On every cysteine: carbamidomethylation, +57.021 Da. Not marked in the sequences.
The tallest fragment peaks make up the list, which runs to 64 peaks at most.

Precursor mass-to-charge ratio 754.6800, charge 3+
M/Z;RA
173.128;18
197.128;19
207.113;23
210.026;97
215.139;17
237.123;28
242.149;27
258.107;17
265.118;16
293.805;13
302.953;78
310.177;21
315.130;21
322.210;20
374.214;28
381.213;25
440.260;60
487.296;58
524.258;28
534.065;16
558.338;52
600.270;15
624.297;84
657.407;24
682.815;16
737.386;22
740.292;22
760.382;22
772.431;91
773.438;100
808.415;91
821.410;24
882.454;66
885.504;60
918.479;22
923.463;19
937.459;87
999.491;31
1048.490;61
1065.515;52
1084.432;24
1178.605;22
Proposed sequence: GEFYNEACILQEAINEAYK, 0.99
Chemical formula: C100H148N24O34S
Monoisotopic mass: 2261.0310 Da
Cleavages seen: 9 of 18
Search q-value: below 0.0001
Protein's organism: Caenorhabditis elegans
Observed mass: 2261.018 Da
Residues the ladder does not order: G1-E6, A7-I9, N15-E16, Y18-K19
Assignments: 310.18 y2, 315.13 int(NEA), 381.21 y3, 524.26 y9-H2O 2+, 624.30 y5, 737.39 y6, 740.29 b6, 808.42 y7, 937.46 y8, 1048.49 y9-NH3, 1065.52 y9, 1084.43 b9, 1178.61 y10

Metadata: Species: Caenorhabditis elegans. Peptides were produced with trypsin as the protease. The instrument in this experiment was Q Exactive.